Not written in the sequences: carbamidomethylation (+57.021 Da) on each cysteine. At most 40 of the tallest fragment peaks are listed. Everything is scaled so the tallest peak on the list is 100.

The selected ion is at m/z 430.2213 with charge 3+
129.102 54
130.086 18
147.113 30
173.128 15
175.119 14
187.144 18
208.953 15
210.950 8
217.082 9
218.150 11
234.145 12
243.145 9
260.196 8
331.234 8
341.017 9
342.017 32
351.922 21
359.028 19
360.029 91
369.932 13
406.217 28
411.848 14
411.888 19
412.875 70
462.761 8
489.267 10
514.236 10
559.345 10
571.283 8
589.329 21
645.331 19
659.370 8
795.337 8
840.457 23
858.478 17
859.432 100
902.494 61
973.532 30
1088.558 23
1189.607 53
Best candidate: GRGQDSEEVIAK (good, 90%)
Modified residues: none | Error: +0.1 ppm | Bond coverage: 5 of 11
Ions assigned:
- 147.113: y1
- 218.150: y2
- 331.234: y3
- 559.345: y5
- 514.236: b5
- 129.102: y1-H2O
- 130.086: y1-NH3

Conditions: Enzyme used for proteolysis: trypsin. The measurements were made on Orbitrap Fusion Lumos. Fragment peaks have been charge-reduced to 1+ wherever their charge could be determined.